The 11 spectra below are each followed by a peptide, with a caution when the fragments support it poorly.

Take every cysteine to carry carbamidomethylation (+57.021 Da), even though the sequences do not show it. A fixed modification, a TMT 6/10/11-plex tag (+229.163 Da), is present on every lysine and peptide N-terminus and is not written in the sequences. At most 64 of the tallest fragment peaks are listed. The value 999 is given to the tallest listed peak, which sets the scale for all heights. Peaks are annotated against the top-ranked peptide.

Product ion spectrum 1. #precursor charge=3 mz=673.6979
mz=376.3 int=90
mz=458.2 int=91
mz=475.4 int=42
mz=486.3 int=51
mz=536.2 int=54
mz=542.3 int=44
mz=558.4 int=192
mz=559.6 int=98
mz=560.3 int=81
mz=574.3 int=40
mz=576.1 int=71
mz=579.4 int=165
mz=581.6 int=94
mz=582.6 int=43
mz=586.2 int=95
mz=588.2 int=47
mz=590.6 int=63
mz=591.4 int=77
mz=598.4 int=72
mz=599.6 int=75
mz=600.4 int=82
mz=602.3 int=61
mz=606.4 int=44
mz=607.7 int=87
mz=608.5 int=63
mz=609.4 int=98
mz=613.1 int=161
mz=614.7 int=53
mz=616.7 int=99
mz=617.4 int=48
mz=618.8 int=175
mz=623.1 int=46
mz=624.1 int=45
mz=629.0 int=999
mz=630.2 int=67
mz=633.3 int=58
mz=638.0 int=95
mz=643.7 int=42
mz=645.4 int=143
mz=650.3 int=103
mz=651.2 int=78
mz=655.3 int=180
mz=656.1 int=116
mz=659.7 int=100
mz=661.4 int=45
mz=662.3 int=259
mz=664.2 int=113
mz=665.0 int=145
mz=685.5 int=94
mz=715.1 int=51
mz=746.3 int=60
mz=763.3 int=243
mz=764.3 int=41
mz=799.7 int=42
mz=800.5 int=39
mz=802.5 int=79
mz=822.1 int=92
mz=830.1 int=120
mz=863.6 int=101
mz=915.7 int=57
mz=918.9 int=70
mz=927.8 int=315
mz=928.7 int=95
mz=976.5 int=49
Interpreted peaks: {"536.2": "y4", "558.4": "b3", "579.4": "b8²⁺", "629.0": "b9²⁺", "633.3": "y5-NH3", "650.3": "y5", "655.3": "b4", "685.5": "b10²⁺", "746.3": "y6-NH3", "763.3": "y6", "764.3": "y6 13C", "802.5": "b5", "863.6": "b13²⁺", "915.7": "b6", "927.8": "b14²⁺", "976.5": "y8"}
Possible sequences:
#1 TNIPFLQNVLNNQQF, 90%
Calculated monoisotopic mass: 2018.0788 Da
Bonds covered: 11 of 14
Taxon: Rattus norvegicus
Cleavage: one end was not made by the enzyme

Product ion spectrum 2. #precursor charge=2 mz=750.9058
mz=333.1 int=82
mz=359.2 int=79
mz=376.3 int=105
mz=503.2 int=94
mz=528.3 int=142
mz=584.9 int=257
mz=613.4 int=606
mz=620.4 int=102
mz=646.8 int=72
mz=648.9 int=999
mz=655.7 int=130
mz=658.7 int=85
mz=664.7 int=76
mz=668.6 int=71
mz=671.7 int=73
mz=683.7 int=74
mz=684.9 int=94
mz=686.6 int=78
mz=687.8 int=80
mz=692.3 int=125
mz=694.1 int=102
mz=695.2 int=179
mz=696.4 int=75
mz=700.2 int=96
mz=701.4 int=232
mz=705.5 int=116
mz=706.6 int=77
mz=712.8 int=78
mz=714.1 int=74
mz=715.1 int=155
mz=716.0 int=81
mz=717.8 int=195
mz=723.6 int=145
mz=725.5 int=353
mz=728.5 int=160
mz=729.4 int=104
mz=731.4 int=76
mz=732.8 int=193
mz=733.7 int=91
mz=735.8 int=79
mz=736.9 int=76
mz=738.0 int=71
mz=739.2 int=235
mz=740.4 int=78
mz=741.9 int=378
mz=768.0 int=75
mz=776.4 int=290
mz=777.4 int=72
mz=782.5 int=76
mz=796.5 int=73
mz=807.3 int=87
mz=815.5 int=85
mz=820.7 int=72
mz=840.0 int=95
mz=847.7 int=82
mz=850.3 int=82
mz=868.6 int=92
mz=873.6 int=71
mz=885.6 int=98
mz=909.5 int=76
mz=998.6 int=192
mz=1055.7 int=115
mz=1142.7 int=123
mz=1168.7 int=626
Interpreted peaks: {"333.1": "y3", "359.2": "b1", "503.2": "y5", "725.5": "b5", "741.9": "precursor-H2O²⁺", "776.4": "y7", "777.4": "y7 13C", "885.6": "b6", "998.6": "b7", "1055.7": "b8", "1142.7": "y11", "1168.7": "b9"}
Possible sequences:
#1 EPLGVCLGIGAW, 99%
Calculated monoisotopic mass: 1499.8009 Da
Bonds covered: 6 of 11
Taxon: Rattus norvegicus
Cleavage: one end was not made by the enzyme

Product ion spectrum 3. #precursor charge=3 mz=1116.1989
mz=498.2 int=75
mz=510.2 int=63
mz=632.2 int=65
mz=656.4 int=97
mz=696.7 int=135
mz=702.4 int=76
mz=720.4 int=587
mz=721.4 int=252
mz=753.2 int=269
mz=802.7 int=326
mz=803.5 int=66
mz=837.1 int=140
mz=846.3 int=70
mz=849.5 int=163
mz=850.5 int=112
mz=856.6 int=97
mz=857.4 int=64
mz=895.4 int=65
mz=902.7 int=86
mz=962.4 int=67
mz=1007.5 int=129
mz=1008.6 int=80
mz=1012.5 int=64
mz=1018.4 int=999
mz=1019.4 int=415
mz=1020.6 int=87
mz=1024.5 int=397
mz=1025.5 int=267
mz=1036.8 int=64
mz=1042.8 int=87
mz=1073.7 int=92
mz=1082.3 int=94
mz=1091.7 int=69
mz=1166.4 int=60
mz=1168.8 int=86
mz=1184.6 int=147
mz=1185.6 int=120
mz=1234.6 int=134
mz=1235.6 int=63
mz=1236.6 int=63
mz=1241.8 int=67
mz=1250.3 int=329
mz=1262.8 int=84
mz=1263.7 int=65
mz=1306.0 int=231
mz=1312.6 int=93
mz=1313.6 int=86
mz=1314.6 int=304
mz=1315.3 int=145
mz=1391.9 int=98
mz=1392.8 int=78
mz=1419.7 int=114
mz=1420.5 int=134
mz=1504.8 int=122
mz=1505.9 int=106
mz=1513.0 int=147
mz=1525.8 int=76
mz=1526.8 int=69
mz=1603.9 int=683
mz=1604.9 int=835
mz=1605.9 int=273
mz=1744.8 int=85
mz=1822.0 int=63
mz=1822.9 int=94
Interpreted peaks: {"510.2": "y5", "656.4": "b4", "702.4": "y7-H2O", "720.4": "y7", "721.4": "y7 13C", "802.7": "b12²⁺", "849.5": "y8", "850.5": "y8 13C", "856.6": "b6", "857.4": "b6 13C", "902.7": "b14-H2O²⁺", "1012.5": "y9", "1018.4": "b16²⁺", "1082.3": "b17²⁺", "1184.6": "y11", "1185.6": "y11 13C", "1262.8": "b9", "1263.7": "b9 13C", "1312.6": "y12", "1313.6": "y12 13C", "1314.6": "b21²⁺", "1504.8": "b11", "1505.9": "b11 13C", "1525.8": "y14", "1526.8": "y14 13C", "1603.9": "b12", "1604.9": "b12 13C", "1822.0": "b14"}
Possible sequences:
#1 ESPLSLYNEELVSMNVQGDYEPIDATGF, 99%
Calculated monoisotopic mass: 3345.5802 Da
Bonds covered: 12 of 27
Taxon: Rattus norvegicus
Cleavage: one end was not made by the enzyme

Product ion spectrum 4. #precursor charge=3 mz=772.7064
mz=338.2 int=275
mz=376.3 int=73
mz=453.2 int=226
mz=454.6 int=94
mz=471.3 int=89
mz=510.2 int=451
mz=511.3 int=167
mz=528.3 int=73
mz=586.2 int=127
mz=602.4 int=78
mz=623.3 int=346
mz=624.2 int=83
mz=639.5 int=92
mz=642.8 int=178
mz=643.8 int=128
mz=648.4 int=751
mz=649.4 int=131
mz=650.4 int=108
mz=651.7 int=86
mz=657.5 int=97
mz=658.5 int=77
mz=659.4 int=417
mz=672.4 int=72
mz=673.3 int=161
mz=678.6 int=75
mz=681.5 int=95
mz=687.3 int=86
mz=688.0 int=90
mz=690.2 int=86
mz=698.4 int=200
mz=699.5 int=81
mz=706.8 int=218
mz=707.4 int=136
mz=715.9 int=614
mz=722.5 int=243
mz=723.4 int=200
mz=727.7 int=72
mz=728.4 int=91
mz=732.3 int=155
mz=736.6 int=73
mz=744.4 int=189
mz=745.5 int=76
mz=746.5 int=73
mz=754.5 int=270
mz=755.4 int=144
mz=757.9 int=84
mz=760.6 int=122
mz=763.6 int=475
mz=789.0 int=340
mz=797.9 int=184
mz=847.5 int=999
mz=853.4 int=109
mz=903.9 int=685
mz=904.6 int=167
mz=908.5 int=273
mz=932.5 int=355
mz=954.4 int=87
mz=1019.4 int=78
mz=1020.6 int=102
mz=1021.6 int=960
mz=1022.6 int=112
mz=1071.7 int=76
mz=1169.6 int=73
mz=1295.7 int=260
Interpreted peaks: {"338.2": "y2", "453.2": "y3", "510.2": "y4", "511.3": "y4 13C", "623.3": "y5", "624.2": "y5 13C", "639.5": "y11-H2O²⁺", "648.4": "y11²⁺", "722.5": "y6", "732.3": "b10²⁺", "789.0": "b11-H2O²⁺", "797.9": "b11²⁺", "847.5": "b12²⁺", "853.4": "y7", "903.9": "b13²⁺", "908.5": "b5", "932.5": "b14²⁺", "954.4": "y8", "1021.6": "b6", "1022.6": "b6 13C", "1071.7": "b16²⁺", "1295.7": "y11"}
Possible sequences:
#1 CFIEEIPDETMVIGN[Deamidated]YR, 98%
Calculated monoisotopic mass: 2315.1017 Da
Bonds covered: 10 of 16

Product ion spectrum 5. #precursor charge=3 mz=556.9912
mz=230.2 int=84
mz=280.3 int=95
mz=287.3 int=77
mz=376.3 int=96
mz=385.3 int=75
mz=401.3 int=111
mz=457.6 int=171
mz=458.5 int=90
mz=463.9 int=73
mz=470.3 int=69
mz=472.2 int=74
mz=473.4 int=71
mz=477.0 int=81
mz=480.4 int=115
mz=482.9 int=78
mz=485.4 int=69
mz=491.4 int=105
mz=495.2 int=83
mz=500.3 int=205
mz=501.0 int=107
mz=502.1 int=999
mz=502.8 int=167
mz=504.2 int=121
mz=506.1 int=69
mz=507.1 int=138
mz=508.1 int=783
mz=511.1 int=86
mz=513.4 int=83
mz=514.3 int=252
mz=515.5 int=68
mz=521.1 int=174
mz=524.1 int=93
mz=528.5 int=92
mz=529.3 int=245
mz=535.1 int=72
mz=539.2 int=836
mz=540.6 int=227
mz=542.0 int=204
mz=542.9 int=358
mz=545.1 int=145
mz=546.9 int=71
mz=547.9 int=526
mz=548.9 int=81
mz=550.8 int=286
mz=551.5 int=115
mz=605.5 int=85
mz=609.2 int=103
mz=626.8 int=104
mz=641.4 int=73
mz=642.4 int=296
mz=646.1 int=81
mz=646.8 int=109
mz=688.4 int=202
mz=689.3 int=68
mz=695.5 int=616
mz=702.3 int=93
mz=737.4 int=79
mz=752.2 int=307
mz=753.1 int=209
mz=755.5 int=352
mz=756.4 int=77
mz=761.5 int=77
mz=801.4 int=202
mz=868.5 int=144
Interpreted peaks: {"280.3": "y2", "287.3": "y4²⁺", "401.3": "y6²⁺", "485.4": "a3", "491.4": "b7²⁺", "502.1": "b11³⁺", "513.4": "b3", "514.3": "y8²⁺", "626.8": "b9²⁺", "642.4": "b4", "688.4": "y5", "689.3": "y5 13C", "695.5": "b10²⁺", "755.5": "b5", "756.4": "b5 13C", "801.4": "y6", "868.5": "b6"}
Possible sequences:
#1 LLGELLLDRHNF, 50%
#2 LLGELILDRHNF, 50%
The I/L forms fit the peaks equally well.

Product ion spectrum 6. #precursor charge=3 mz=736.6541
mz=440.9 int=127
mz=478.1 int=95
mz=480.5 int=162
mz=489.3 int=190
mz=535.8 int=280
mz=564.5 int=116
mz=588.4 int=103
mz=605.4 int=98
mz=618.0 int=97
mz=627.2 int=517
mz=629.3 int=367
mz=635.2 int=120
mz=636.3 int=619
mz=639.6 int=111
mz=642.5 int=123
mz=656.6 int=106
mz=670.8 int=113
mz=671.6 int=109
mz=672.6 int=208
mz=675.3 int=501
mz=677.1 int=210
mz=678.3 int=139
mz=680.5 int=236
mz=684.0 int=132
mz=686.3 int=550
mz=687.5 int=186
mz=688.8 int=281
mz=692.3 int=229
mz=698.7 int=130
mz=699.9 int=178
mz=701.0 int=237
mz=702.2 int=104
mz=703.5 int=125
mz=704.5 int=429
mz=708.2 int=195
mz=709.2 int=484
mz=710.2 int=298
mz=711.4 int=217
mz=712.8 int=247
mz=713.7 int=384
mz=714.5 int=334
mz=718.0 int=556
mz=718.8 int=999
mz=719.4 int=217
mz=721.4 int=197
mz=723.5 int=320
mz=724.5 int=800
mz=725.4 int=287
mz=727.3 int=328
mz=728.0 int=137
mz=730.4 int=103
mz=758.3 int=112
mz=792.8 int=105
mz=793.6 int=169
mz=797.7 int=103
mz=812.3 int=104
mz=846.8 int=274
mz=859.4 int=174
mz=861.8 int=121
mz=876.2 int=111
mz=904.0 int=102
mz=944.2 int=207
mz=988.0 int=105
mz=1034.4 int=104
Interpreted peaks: {"675.3": "b11²⁺", "730.4": "y7", "797.7": "y15²⁺ or b13²⁺", "859.4": "y8", "944.2": "b16²⁺"}
Possible sequences:
#1 EQAGGDATENFEDVGHSTD, 55%
#2 something else, 45%

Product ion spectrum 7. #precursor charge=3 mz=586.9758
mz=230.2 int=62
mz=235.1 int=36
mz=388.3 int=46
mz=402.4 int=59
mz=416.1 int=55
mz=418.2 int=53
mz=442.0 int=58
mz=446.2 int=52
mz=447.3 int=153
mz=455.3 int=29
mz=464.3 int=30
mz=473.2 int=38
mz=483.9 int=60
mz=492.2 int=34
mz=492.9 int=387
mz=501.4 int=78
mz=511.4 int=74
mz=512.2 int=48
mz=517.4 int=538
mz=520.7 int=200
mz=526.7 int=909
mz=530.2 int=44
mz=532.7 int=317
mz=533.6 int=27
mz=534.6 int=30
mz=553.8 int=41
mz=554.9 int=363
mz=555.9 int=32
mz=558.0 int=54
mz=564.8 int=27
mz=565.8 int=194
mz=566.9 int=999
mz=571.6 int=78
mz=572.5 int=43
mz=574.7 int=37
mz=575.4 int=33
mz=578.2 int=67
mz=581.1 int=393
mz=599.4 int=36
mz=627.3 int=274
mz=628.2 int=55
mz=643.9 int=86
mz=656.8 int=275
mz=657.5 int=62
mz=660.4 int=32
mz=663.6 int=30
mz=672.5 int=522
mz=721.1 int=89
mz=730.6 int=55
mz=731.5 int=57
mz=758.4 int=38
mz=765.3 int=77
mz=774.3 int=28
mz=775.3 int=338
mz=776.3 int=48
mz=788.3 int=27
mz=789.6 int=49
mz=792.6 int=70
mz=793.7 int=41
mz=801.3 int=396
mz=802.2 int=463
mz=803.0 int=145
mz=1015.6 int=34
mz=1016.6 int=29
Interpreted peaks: {"416.1": "y3", "473.2": "y4", "492.9": "y7²⁺", "520.7": "b12-H2O³⁺", "526.7": "b12³⁺", "530.2": "y5", "566.9": "b7²⁺", "581.1": "precursor-H2O³⁺", "627.3": "y6", "628.2": "y6 13C", "643.9": "b9²⁺", "660.4": "b5", "672.5": "b10²⁺", "721.1": "b11²⁺ or y12-H2O²⁺", "775.3": "b6", "776.3": "b6 13C", "789.6": "b12²⁺"}
Possible sequences:
#1 ASGTNDKPGGPHY, 99%
Calculated monoisotopic mass: 1757.9102 Da
Bonds covered: 7 of 12
Taxon: Rattus norvegicus
Cleavage: one end was not made by the enzyme

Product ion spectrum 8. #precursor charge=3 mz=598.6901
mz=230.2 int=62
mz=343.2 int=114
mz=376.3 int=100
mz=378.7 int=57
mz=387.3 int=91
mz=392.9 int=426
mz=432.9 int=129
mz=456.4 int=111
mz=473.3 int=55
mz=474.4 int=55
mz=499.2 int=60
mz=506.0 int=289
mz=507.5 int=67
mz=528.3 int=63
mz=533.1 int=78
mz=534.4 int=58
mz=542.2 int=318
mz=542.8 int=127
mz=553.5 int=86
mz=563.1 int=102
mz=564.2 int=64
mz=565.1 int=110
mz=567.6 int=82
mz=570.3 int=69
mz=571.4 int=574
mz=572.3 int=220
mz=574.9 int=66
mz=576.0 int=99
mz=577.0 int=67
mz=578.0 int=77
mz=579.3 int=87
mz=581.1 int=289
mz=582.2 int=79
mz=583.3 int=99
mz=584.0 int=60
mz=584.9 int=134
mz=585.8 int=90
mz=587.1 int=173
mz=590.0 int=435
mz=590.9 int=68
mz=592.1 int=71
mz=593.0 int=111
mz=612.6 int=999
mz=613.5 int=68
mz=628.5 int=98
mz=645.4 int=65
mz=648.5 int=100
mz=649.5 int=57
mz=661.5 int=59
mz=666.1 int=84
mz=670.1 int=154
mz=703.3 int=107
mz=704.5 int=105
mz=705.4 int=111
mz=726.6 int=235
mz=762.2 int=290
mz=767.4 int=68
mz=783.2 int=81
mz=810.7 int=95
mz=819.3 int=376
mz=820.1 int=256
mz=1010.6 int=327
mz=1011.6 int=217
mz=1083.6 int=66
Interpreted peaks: {"343.2": "b1", "392.9": "b5²⁺", "456.4": "b2", "499.2": "y4", "506.0": "y9²⁺", "553.5": "b3-H2O", "571.4": "b3", "572.3": "b3 13C", "584.0": "y10²⁺", "593.0": "precursor-H2O³⁺", "612.6": "y11²⁺", "628.5": "b4", "648.5": "b10²⁺", "670.1": "y12²⁺", "703.3": "y6", "705.4": "b11²⁺", "726.6": "y13²⁺", "762.2": "b12²⁺", "767.4": "b5-NH3", "810.7": "b13²⁺", "1010.6": "y9", "1011.6": "y9 13C"}
Possible sequences:
#1 LLN[Deamidated]GRPPLGFLNPR, 99%
Calculated monoisotopic mass: 1793.0515 Da
Bonds covered: 10 of 13
Taxon: Rattus norvegicus

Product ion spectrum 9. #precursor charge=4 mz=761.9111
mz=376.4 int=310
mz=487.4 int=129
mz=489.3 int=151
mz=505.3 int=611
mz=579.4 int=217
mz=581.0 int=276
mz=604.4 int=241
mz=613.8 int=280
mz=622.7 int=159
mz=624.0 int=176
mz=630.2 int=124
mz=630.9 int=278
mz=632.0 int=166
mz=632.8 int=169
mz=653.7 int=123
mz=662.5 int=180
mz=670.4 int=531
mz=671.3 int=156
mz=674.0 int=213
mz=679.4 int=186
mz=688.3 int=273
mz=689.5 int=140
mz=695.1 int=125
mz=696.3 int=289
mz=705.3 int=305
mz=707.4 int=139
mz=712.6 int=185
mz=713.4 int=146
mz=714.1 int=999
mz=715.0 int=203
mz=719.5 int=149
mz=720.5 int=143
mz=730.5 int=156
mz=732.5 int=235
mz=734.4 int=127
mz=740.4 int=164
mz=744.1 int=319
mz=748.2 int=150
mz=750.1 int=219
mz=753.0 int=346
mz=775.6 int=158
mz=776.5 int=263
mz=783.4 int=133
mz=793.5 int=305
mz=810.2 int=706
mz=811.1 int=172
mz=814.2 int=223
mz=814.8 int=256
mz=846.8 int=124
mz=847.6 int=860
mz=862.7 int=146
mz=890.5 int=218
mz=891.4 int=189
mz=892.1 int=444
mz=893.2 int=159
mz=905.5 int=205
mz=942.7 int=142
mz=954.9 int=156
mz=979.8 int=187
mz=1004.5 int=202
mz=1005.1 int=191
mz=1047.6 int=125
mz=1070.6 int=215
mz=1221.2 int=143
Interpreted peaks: {"376.4": "y1", "487.4": "y2-H2O", "505.3": "y2", "604.4": "y3", "719.5": "y4", "730.5": "b5-H2O", "748.2": "b5", "776.5": "y5", "810.2": "b13²⁺", "905.5": "y6", "942.7": "y12²⁺", "1047.6": "b8"}
Possible sequences:
#1 SGSTWIGEIVDMIYKEGDVEK selected as M+1, 99%
Calculated monoisotopic mass: 3042.6192 Da
Bonds covered: 10 of 20
Taxon: Rattus norvegicus

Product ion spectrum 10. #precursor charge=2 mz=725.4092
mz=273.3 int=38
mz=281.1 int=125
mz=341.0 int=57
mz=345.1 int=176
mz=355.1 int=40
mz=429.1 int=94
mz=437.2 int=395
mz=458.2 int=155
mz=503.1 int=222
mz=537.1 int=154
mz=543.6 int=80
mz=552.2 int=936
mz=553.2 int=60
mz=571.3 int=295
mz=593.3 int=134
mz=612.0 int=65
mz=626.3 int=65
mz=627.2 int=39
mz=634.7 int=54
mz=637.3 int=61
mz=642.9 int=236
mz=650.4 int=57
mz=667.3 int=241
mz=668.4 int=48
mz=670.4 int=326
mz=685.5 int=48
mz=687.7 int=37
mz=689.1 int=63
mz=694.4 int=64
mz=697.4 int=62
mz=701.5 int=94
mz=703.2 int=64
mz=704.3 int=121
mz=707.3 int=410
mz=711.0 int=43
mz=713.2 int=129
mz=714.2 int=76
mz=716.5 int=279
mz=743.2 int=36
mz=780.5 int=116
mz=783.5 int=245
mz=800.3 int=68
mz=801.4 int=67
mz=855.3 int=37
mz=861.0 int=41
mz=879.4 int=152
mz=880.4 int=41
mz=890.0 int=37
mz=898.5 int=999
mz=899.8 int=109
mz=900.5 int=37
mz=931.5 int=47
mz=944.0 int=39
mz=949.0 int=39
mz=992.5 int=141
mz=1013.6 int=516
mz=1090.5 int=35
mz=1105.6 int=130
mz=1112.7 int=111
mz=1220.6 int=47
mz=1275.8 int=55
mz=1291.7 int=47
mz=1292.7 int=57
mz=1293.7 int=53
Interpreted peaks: {"345.1": "b1", "437.2": "y3", "458.2": "b2", "552.2": "y4", "553.2": "y4 13C", "571.3": "b3", "667.3": "y5", "668.4": "y5 13C", "670.4": "b4", "716.5": "precursor-H2O²⁺", "780.5": "y6", "783.5": "b5", "879.4": "y7", "880.4": "y7 13C", "898.5": "b6", "992.5": "y8", "1013.6": "b7", "1105.6": "y9", "1112.7": "b8"}
Possible sequences:
#1 DLIVLN[Deamidated]DVYR, 99%
Calculated monoisotopic mass: 1448.8078 Da
Bonds covered: 8 of 9
Taxon: Rattus norvegicus

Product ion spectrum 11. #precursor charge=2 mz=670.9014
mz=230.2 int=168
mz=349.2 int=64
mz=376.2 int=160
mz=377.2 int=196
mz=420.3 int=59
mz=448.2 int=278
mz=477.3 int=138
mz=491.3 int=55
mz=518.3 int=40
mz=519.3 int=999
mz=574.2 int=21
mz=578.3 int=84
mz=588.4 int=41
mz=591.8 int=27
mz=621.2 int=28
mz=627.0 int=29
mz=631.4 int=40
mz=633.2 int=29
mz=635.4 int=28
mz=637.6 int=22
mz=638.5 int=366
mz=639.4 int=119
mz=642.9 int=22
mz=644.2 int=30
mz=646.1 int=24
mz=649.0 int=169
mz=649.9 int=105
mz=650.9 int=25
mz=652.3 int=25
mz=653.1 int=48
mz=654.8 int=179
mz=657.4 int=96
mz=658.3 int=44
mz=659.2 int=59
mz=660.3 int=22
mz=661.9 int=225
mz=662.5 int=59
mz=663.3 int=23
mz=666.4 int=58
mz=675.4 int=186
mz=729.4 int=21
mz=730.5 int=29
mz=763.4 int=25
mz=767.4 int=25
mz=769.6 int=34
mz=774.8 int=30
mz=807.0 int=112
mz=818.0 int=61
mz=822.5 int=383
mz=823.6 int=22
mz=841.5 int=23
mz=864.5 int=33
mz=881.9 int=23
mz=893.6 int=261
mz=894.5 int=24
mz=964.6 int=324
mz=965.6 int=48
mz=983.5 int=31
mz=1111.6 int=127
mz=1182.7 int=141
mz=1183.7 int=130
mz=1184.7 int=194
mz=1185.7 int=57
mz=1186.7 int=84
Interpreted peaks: {"349.2": "a1", "376.2": "y1", "377.2": "b1", "420.3": "a2", "448.2": "b2", "477.3": "y2", "491.3": "a3", "519.3": "b3", "578.3": "y3", "657.4": "y4-H2O", "658.3": "y4-H2O 13C", "661.9": "precursor-H2O²⁺", "666.4": "b4", "675.4": "y4", "763.4": "b5", "822.5": "y5", "823.6": "y5 13C", "864.5": "b6", "893.6": "y6", "894.5": "y6 13C", "964.6": "y7", "965.6": "b7"}
Possible sequences:
#1 FAAFPTTK, 99%
Calculated monoisotopic mass: 1339.7906 Da
Bonds covered: 7 of 7
Cleavage: one end was not made by the enzyme

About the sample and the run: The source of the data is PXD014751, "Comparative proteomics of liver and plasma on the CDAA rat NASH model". Biological source: Rattus norvegicus. For digestion, trypsin was used. Note that the data were acquired on Orbitrap Fusion Lumos with CID fragmentation. MS2 resolution: low (0.5 m/z tolerance).